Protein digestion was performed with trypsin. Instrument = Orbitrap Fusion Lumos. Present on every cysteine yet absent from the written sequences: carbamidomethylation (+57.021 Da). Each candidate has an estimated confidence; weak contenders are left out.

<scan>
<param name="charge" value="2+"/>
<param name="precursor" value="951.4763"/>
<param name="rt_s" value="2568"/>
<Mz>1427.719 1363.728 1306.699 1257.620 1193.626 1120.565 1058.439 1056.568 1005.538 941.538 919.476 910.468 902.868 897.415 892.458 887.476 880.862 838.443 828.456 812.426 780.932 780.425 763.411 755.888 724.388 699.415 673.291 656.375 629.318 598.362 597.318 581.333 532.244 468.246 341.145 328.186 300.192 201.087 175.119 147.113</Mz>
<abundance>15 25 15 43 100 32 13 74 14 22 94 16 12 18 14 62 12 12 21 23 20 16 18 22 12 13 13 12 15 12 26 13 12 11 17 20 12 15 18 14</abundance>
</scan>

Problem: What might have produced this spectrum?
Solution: VDLM(ox)GIHDIETM(ox)NLIR, 99%

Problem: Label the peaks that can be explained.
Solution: 175.119 = y1 | 300.192 = a3 | 328.186 = b3 | 468.246 = b5-CH4SO | 532.244 = b5 | 581.333 = b6-CH4SO | 597.318 = y10-CH4SO 2+ | 598.362 = y5-CH4SO | 629.318 = y10 2+ | 699.415 = y6-CH4SO | 763.411 = y6 | 828.456 = y7-CH4SO | 892.458 = y7 | 897.415 = b8 | 919.476 = prec-CH4SO 2+ | 941.538 = y8-CH4SO | 1005.538 = y8 | 1056.568 = y9-CH4SO | 1120.565 = y9 | 1193.626 = y10-CH4SO | 1257.620 = y10 | 1363.728 = y12-CH4SO | 1427.719 = y12

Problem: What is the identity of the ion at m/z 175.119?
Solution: The ion observed at m/z 175.119 is y1. It represents the last residue (R), charge 1+.

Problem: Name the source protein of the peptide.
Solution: Type I pullulanase (pulA, A0A2G9IGI2), residues 319 to 334 (other genes whose proteins hold it: 2).

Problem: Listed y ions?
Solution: y1, y6, y7, y8, y9, y10 and y12.

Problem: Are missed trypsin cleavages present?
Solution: None present.